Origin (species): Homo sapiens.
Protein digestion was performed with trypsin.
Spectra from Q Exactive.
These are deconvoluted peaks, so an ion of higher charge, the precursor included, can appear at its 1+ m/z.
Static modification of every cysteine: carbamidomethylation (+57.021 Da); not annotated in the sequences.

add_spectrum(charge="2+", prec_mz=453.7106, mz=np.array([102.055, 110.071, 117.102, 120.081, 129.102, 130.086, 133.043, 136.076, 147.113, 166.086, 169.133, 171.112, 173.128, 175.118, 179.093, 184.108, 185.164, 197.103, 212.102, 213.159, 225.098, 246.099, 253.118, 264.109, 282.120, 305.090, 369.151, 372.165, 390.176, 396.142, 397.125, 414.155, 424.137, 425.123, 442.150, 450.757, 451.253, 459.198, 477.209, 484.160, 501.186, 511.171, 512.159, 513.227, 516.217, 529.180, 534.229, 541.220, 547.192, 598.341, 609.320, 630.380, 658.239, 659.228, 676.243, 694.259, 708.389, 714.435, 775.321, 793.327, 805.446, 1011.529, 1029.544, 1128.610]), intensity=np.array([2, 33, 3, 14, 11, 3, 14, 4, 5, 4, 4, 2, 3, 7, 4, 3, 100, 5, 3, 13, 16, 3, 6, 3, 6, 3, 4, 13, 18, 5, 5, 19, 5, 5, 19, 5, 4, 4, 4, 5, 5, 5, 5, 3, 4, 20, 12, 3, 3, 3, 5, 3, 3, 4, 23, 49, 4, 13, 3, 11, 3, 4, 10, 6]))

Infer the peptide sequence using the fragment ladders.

Precursor neutral mass is 905.407 Da (m/z 453.7106, charge state 2+).

y-ion series, C-terminus onward, starting at 19.018 (water plus a proton):
y1 166.086: +147.068 = F
y2 253.118: +87.032 = S
y3 390.176: +137.058 = H
y4 477.209: +87.033 = S
y5 534.229: +57.020 = G
y6 694.259: +160.030 = C(+57.02)
y7 793.327: +99.068 = V
From the end of the y ladder to the whole peptide (MH+): 113.09 = L/I

This spectrum was matched to LVCGSHSF, which has a computed mass of 905.407 Da. The ladders do not distinguish L from I.

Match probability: 99%
What each peak is:
166.086: y1
253.118: y2
390.176: y3
477.209: y4
534.229: y5
694.259: y6
793.327: y7
213.159: b2
372.165: y3-H2O
459.198: y4-H2O
516.217: y5-H2O
676.243: y6-H2O
775.321: y7-H2O
185.164: a2
197.103: int(SH-CO)
225.098: int(SH)
264.109: int(GSH-H2O)
282.120: int(GSH)
305.090: int(CGS)
369.151: int(GSHS)
442.150: int(CGSH)
110.071: Imm-H
120.081: Imm-F
133.043: Imm-C(cam)